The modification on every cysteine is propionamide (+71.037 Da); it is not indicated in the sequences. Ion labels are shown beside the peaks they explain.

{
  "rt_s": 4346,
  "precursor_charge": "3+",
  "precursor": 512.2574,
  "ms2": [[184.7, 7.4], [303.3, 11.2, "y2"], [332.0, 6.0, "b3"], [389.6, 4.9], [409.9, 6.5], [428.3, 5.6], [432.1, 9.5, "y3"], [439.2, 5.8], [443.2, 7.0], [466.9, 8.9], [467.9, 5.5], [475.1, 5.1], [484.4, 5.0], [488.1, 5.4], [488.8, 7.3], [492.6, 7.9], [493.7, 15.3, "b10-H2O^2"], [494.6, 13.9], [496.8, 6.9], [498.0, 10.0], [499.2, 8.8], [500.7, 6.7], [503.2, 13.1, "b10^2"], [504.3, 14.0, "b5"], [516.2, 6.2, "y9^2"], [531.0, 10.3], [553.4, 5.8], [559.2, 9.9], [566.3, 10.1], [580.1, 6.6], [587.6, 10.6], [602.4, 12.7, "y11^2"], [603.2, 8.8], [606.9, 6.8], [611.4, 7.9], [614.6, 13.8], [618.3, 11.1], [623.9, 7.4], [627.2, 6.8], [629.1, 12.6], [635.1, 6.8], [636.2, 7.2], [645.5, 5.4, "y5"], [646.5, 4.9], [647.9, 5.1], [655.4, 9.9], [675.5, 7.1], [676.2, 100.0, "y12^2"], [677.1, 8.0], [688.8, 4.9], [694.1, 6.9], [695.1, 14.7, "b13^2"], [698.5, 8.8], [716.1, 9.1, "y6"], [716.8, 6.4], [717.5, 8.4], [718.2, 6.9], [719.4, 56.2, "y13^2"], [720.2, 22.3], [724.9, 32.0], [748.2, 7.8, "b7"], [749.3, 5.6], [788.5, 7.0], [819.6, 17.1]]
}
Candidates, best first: {"PSFGDPFAANVERK": 0.99}
Elemental formula: C69H103N19O21
Calculated mass: 1533.7576 Da
Intensity explained: 39%
Bonds covered: 11 of 13
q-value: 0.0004
Protein match: Ubiquinone biosynthesis protein COQ7 (CPZ25_011890, A0A4V1GM44)
Residues: 2-15
Precursor neutral mass: 1533.750 Da
Order taken from the database: G4-D5, P6-F7

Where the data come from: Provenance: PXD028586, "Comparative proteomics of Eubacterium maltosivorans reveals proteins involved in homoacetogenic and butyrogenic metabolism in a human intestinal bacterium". The sample originates from Eubacterium maltosivorans. Eubacterium maltosivorans, a human intestinal acetogen, was grown on lactate plus acetate, on H2/CO2, or on glucose to find proteins involved in lactate use and in the Wood-Ljungdahl pathway. Cell proteomes from each growth condition (three biological replicates each) were compared. Sample conditions: material: cells; time: late exponential phase. The sample was digested using trypsin. Fragmentation: CID; instrument: LTQ Orbitrap. Fragment m/z values are accurate only to about 0.5.